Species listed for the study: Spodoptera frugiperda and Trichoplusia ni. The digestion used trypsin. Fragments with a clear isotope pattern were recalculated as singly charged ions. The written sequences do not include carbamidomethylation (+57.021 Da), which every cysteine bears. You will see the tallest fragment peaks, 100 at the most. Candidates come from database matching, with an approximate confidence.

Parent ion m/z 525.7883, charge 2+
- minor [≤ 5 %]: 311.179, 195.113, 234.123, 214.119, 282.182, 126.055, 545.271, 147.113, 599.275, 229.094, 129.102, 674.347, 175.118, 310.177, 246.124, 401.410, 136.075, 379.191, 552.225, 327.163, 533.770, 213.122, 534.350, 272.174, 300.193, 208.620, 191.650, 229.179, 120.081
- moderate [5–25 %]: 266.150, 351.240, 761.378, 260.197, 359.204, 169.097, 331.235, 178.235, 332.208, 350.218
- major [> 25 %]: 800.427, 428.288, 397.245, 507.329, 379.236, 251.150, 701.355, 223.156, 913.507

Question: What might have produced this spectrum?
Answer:
- HLVGVADSPR (prob. 0.99)

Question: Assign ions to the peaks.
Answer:
y8	800.427
b2	251.150
y7	701.355
a2	223.156
y9	913.507
y3	359.204
b3-H2O	332.208
b3	350.218
y5	545.271
y1	175.118
y2	272.174

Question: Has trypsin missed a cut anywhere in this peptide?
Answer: It has none.

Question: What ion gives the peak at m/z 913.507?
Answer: The peak at m/z 913.507 is assigned to y9, which represents the last 9 residues (LVGVADSPR), charge 1+.